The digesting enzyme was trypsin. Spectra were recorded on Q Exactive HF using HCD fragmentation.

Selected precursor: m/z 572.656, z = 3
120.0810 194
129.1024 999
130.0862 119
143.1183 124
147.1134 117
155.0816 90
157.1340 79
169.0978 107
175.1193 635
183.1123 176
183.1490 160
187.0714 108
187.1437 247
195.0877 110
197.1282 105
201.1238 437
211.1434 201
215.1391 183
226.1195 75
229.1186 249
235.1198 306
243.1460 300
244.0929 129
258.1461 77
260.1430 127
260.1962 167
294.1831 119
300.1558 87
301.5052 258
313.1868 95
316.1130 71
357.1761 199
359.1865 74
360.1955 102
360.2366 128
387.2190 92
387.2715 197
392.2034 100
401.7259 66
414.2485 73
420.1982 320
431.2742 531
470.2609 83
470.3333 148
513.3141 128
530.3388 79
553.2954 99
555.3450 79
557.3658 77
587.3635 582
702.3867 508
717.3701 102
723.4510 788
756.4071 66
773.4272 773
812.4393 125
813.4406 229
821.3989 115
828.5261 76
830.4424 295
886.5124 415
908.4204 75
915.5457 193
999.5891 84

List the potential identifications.
MKTIDQLLADGVAGKR
Conf.: confident, 98%
Alternatives: none close

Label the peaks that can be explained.
773.43 y8
175.12 y1
587.36 y6
431.27 y4
702.39 y7
886.51 y9
830.44 b7
357.18 internal IDQ
244.09 internal ADG
513.31 y5-NH3
360.24 y3
260.14 b2
812.44 b7-H2O
294.18 y6++
717.37 b6
387.22 y8++
300.16 internal LAD
999.59 y10
470.26 internal IDQL
530.34 y5
359.19 b6++
414.25 y4-NH3
756.41 y8-NH3

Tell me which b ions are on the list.
b2, b6 and b7.

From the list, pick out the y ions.
y1, y3, y4, y5, y6, y7, y8, y9 and y10.

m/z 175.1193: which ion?
The peak at m/z 175.1193 comes from y1, that is, the last residue (R), charge 1+.